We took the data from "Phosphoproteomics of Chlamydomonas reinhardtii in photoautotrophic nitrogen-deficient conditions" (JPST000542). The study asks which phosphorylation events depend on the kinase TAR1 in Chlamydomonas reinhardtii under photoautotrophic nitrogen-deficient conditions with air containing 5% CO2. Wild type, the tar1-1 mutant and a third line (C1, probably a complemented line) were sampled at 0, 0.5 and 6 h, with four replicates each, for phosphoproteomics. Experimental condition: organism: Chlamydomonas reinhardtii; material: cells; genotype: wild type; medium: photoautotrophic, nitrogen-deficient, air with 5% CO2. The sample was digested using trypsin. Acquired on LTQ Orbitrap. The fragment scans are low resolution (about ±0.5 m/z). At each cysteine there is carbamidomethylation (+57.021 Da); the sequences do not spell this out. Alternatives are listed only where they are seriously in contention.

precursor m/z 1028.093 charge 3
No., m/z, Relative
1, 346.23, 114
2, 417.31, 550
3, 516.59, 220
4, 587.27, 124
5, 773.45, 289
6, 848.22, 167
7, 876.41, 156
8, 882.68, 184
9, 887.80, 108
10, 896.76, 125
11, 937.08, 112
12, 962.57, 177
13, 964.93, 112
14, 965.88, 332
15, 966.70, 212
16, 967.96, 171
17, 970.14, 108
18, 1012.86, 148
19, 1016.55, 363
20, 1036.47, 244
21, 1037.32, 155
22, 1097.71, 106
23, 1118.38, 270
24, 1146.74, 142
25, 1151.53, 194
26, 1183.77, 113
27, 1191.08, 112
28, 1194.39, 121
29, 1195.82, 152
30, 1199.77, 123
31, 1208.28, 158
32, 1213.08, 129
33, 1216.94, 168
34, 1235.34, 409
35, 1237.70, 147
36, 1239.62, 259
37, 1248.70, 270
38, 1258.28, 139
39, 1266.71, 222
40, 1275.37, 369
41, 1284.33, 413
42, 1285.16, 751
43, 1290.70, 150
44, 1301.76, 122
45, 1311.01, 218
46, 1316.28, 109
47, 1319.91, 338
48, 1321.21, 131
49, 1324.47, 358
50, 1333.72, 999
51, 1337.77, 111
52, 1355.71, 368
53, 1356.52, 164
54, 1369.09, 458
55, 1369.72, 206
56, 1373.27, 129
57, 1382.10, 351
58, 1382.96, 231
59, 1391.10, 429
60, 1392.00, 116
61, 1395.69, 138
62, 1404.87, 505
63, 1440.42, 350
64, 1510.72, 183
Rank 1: ALASQTTHLLDDDES(+79.97)DGDDDDDAAVAAAGK
Confidence in the match: 0.95
Modifications: phosphorylation on S15; Elemental formula: C120H189N34O59P; Monoisotopic mass: 3081.2572 Da; Bonds covered: 14 of 29; Precursor neutral mass: 3081.257 Da
Peak identities: 346.23 is y4, 417.31 is y5, 516.59 is y6, 587.27 is y7, 773.45 is y9, 1118.38 is y12, 1290.70 is y14, 1036.47 is b10, 1151.53 is b11, 1266.71 is b12, 1510.72 is b14, 1213.08 is b22++, 1284.33 is b24++, 1333.72 is b25++, 1369.09 is b26++, 1404.87 is b27++, 1440.42 is b28++, 848.22 is b16-H3PO4++, 876.41 is b17-H3PO4++, 1199.77 is b23-H3PO4++, 1239.62 is b23-H2O++, 1235.34 is b24-H3PO4++, 1319.91 is b26-H3PO4++, 1355.71 is b27-H3PO4++, 1395.69 is b27-H2O++, 1391.10 is b28-H3PO4++, 1248.70 is b23++ or b12-H2O, 1037.32 is b10 M+1